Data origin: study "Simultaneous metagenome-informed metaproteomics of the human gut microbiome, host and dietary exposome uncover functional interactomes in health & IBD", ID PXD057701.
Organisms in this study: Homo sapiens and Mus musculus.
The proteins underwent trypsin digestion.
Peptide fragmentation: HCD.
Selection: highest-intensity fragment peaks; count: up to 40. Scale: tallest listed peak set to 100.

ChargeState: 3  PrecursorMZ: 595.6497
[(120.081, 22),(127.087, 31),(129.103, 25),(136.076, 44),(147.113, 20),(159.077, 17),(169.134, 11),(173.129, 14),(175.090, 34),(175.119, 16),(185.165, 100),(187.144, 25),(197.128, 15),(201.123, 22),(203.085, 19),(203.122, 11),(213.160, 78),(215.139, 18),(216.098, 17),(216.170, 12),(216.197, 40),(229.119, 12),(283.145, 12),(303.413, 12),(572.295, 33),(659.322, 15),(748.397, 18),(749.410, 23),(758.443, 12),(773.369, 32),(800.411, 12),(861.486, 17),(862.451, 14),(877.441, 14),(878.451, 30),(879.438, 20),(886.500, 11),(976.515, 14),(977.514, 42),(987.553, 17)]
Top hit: LTVQDKDLVNSPNWR
Chance of being right: 90%
Modified residues: none
Molecular formula: C78H125N23O25
Error: +3.1 ppm
Cleavages seen: 6 of 14
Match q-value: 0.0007
Neutral mass: 1783.927 Da
Fragment assignments:
175.119: y1+
187.144: a2+
197.128: b2-H2O+
215.139: b2+
572.295: y4+
659.322: y5+
773.369: y6+
800.411: b7+